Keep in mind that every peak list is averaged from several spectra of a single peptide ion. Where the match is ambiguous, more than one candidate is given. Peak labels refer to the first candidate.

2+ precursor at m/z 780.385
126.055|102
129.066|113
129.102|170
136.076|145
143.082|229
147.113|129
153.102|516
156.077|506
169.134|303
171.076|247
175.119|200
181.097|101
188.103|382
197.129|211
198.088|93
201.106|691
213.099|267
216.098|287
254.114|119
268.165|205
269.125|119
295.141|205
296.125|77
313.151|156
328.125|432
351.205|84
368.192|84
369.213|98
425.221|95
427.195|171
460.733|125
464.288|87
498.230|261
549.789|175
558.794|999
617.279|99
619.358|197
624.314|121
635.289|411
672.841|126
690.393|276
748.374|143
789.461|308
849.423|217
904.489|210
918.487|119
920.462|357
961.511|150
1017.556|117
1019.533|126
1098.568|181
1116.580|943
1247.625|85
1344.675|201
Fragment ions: 156.08 y_1, 169.13 int. PV-28, 188.10 a_2, 197.13 int. PV, 198.09 b_2-18, 213.10 y_2, 216.10 b_2, 268.17 int. PVA, 295.14 b_3-18, 296.13 b_3-17, 313.15 b_3, 328.13 y_3, 369.21 int. PVAT, 425.22 int. PMPV, 427.20 y_4, 460.73 y_9(2+), 498.23 y_5, 549.79 y_11-18(2+), 558.79 y_11(2+), 619.36 int. PVATLH, 624.31 y_12(2+), 635.29 y_6, 672.84 y_13(2+), 748.37 y_7, 849.42 y_8, 920.46 y_9, 1019.53 y_10, 1098.57 y_11-18, 1116.58 y_11, 1247.63 y_12, 1344.68 y_13
Potential peptides: {"NTPMPVATLHAVN(+0.98)GH": "firm, 99%"}
Modifications: deamidation on N13 | Chemical formula: C67H106N20O21S | Calculated monoisotopic mass: 1558.7562 Da | Bonds covered: 13 of 14 | Protein match: Peptide methionine sulfoxide reductase MsrA (msrA, P0A744) | Position in protein: 20-34 | Taxon: Escherichia coli

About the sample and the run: Sample source (organism): Escherichia coli. Precursor fragmentation: HCD.